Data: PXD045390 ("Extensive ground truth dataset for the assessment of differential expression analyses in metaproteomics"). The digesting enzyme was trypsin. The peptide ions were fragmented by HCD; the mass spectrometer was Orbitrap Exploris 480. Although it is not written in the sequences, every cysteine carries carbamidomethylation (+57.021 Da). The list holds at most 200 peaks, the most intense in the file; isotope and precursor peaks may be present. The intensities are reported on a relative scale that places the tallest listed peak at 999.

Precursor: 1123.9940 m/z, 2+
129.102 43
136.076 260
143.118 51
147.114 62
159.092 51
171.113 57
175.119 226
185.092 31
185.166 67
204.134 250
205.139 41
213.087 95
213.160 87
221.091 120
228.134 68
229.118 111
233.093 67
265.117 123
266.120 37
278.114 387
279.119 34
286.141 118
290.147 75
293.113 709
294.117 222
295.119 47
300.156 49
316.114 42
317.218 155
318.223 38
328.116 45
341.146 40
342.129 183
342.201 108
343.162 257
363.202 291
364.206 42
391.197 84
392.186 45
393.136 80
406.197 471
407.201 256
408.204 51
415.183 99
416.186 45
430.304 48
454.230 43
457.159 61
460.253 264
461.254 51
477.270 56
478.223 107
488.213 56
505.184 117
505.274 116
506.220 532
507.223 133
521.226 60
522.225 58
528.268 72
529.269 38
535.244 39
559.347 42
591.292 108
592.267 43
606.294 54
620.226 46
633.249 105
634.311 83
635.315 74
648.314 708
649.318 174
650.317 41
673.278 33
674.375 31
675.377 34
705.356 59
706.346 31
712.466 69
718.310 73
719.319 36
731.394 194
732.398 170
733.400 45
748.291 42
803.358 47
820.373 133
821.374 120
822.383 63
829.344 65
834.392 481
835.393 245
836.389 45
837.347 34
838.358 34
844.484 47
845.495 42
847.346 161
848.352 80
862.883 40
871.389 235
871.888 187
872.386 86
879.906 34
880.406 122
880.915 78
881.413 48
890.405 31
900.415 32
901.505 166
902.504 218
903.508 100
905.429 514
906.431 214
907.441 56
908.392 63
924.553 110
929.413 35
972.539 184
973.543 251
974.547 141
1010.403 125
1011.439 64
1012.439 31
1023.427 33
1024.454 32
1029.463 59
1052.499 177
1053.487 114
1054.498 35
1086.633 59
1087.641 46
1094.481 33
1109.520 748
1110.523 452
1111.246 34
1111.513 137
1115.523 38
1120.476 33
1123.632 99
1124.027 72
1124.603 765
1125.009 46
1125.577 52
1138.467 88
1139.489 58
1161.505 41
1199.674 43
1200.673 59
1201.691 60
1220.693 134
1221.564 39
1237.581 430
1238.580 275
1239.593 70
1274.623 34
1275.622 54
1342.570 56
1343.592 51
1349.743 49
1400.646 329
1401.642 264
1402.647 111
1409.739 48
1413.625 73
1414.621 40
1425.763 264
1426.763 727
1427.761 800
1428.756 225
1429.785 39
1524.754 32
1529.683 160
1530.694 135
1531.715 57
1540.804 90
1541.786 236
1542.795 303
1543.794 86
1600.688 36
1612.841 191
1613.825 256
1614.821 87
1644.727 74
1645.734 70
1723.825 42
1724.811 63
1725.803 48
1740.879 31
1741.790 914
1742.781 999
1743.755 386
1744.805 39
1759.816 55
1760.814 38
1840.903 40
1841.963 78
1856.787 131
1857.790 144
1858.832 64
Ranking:
* YGGLDPDEYQGFAWGMGLDR	firm, 99%
Modifications: none; Calculated monoisotopic mass: 2245.9739 Da; Mass error: -0.2 ppm; Backbone bonds with an ion: 17 of 19; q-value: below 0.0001; Neutral mass: 2245.973 Da
Fragment annotation: 175.119: y1, 290.147: y2, 460.253: y4, 591.292: y5, 648.314: y6, 834.392: y7, 905.429: y8, 1052.499: y9, 1109.520: y10, 1237.581: y11, 1400.646: y12, 1529.683: y13, 1644.727: y14, 1741.790: y15, 871.389: y15^2+, 1856.787: y16, 221.091: b2, 278.114: b3, 391.197: b4, 506.220: b5, 718.310: b7, 847.346: b8, 1010.403: b9, 1138.467: b10, 1342.570: b12, 862.883: y15-NH3^2+, 488.213: b5-H2O, 829.344: b8-H2O, 1120.476: b10-H2O, 363.202: a4, 143.118: internal GL-CO, 171.113: internal GL, 185.092: internal DP-CO, 213.087: internal DP, 228.134: internal GGL, 229.118: internal LD, 286.141: internal GLD, 328.116: internal DPD, 342.129: internal PDE, 343.162: internal GGLD, 457.159: internal DPDE, 633.249: internal PDEYQ, 136.076: imm(Y), 159.092: imm(W), 279.119: b3 isotope, 364.206: a4 isotope, 461.254: y4 isotope, 507.223: b5 isotope, 649.318: y6 isotope, 650.317: y6 2nd isotope, 719.319: b7 isotope, 835.393: y7 isotope, 848.352: b8 isotope, 871.888: y15^2+ isotope, 872.386: y15^2+ 2nd isotope, 906.431: y8 isotope, 907.441: y8 2nd isotope, 1110.523: y10 isotope, 1238.580: y11 isotope, 1239.593: y11 2nd isotope, 1401.642: y12 isotope, 1402.647: y12 2nd isotope, 1530.694: y13 isotope, 1645.734: y14 isotope, 1742.781: y15 isotope, 1857.790: y16 isotope
Probable co-eluting peptide: YEIVEADPENIAGLGDEILGK (2+), giving 147.114: y1, 204.134: y2, 293.113: b2, 317.218: y3, 406.197: b3, 430.304: y4, 559.347: y5, 634.311: b5, 674.375: y6, 731.394: y7, 820.373: b7, 901.505: y9, 972.539: y10, 1425.763: y14